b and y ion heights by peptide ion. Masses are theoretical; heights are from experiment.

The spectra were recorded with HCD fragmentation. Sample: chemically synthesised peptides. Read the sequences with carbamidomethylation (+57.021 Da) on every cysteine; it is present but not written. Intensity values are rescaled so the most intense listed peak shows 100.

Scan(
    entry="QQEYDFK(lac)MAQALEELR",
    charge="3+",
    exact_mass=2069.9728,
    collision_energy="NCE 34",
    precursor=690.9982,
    masses=[730.409,929.505,858.468,175.119,1060.546,659.372,546.288,288.203,417.246,811.326,1011.442,257.124,664.257,506.225],
    heights=[100,84,67,65,59,51,38,33,29,28,19,9,9,7],
    ion=["y6","y8","y7","y1","y9","y5","y4","y2","y3","b6","b7","b2","b5","b7++"]
)

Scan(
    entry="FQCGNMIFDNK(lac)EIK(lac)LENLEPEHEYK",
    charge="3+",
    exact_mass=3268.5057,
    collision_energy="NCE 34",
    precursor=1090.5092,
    masses=[802.373,276.134,576.278,1287.585,1400.669,1158.543,931.416,1600.785,147.113,310.176,493.186],
    heights=[100,36,33,20,20,16,16,14,13,7,6],
    ion=["y6","b2","y4","y10","y11","y9","y7","y12","y1","y2","b4"]
)

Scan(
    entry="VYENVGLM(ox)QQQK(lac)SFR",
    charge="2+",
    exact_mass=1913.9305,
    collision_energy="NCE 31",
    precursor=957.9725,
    masses=[1310.652,409.219,1140.547,506.225,263.139,993.511,175.119,737.394,609.336,392.182,865.453,322.187,1523.763,1253.631,605.293,662.314,1409.721,1050.492,705.364,922.434,1652.806,775.398,655.830],
    heights=[100,95,91,89,82,71,71,67,55,47,35,31,26,20,16,14,12,10,6,6,5,4,4],
    ion=["y10","y3","y8","b4","b2","y7","y1","y5","y4","b3","y6","y2","y12","y9","b5","b6","y11","b9","y11++","b8","y13","b7","y10++"]
)

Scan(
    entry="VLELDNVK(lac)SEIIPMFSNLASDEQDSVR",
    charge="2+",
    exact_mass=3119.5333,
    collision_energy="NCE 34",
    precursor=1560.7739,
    masses=[1695.764,361.219,733.348,783.425,684.356,1006.444,935.406,342.202,1320.603,1808.848,983.541,175.119,213.160,604.305,1467.671,734.339,1233.571,476.246,1119.528,848.374,848.386,1598.712,455.286,1921.932,274.187],
    heights=[100,42,32,26,20,18,18,13,12,11,11,11,10,10,10,9,6,6,6,6,6,5,5,4,4],
    ion=["y15","y3","y6","b7","b6","y9","y8","b3","y12","y16","b8","y1","b2","y5","y13","y13++","y11","y4","y10","y7","y15++","y14","b4","y17","y2"]
)

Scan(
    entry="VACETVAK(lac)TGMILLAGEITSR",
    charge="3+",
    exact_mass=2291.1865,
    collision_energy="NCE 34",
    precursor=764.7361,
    masses=[662.347,733.384,846.468,959.552,175.119,476.283,1072.636,605.325,363.199,262.151,1260.698,171.113,1361.746,1089.525],
    heights=[100,94,65,50,32,15,12,12,11,10,7,6,4,3],
    ion=["y6","y7","y8","y9","y1","y4","y10","y5","y3","y2","y12","b2","y13","b10"]
)

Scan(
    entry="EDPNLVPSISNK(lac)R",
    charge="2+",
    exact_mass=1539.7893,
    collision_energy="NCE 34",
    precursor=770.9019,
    masses=[873.479,972.547,569.257,668.325,1085.631,456.173,576.310,175.119,776.426,1199.674,437.243,245.077,1296.727,689.394,489.278,342.130,375.235,648.867],
    heights=[100,17,11,6,3,3,3,2,2,1,1,1,1,1,1,1,1,1],
    ion=["y7","y8","b5","b6","y9","b4","y4","y1","y6","y10","y7++","b2","y11","y5","y3","b3","y2","y11++"]
)

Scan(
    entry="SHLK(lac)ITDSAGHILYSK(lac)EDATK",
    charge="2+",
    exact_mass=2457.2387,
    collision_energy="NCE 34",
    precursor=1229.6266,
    masses=[225.098,338.182,538.298,651.382,1126.563,850.415,1013.479,1591.796,434.225,1219.607,1807.871,1332.691,563.267,319.198,1239.647,248.160,867.457,1070.531,1376.706,1117.581,1082.548,1445.775,1433.727,1920.955,763.383,1061.039,1608.838,147.113,1504.764,1706.823,752.430,954.489,796.402,1025.526,610.307],
    heights=[100,81,80,33,31,24,22,19,18,17,16,16,14,14,14,12,11,11,11,10,10,9,9,9,8,7,6,6,6,6,5,5,5,5,4],
    ion=["b2","b3","b4","b5","y9","y7","y8","y14","y4","b11","y16","b12","y5","y3","y10","y2","b7","b18++","y11","y19++","b10","b13","y12","y17","y6","y18++","b14","y1","y13","y15","b6","b8","y14++","b9","b11++"]
)

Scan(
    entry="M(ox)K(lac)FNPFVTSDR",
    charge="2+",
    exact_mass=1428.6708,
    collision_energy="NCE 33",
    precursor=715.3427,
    masses=[821.415,175.119,1082.526,935.458,348.159,478.226,495.227,577.294],
    heights=[100,98,77,58,36,33,28,13],
    ion=["y7","y1","y9","y8","b2","y4","b3","y5"]
)

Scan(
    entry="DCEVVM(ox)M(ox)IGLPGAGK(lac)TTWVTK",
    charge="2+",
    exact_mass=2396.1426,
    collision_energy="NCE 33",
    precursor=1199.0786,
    masses=[1217.652,1387.758,992.541,248.160,735.404,533.308,347.229,634.356,1330.737,1500.842,1120.600,147.113,1063.578,1067.421,1647.877,935.520],
    heights=[100,24,14,11,9,9,8,7,6,6,6,3,3,3,2,2],
    ion=["y11","y13","y8","y2","y6","y4","y3","y5","y12","y14","y10","y1","y9","b9","y15","y7"]
)

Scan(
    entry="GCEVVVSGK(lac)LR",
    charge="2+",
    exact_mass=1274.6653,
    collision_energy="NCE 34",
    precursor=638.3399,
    masses=[830.509,731.441,632.373,929.578,1058.620,545.341,175.119,347.102,446.170,288.203,488.319],
    heights=[100,94,67,37,31,23,18,6,6,5,3],
    ion=["y7","y6","y5","y8","y9","y4","y1","b3","b4","y2","y3"]
)